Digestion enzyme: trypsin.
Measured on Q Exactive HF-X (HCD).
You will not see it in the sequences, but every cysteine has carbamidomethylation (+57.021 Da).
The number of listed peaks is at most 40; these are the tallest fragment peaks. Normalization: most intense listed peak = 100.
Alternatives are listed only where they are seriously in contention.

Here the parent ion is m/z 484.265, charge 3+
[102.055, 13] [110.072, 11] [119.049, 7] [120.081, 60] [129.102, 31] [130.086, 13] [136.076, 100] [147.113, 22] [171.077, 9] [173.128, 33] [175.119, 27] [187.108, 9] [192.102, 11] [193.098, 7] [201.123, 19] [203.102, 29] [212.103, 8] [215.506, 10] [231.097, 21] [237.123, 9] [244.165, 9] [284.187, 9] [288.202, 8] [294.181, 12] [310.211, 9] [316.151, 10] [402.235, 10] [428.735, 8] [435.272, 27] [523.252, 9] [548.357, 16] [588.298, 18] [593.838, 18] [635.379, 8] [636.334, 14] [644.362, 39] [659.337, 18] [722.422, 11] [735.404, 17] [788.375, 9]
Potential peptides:
- YTRPPNTSLFVR: 90%
Molecular formula: C66H103N19O18; Theoretical neutral mass: 1449.7728 Da; Bond coverage: 4 of 11; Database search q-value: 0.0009; Precursor neutral mass: 1449.773 Da
Ions assigned: y1 = 175.119; y6 = 722.422; y10^2+ = 593.838; y11^2+ = 644.362; a2 = 237.123; imm. F = 120.081; imm. Y = 136.076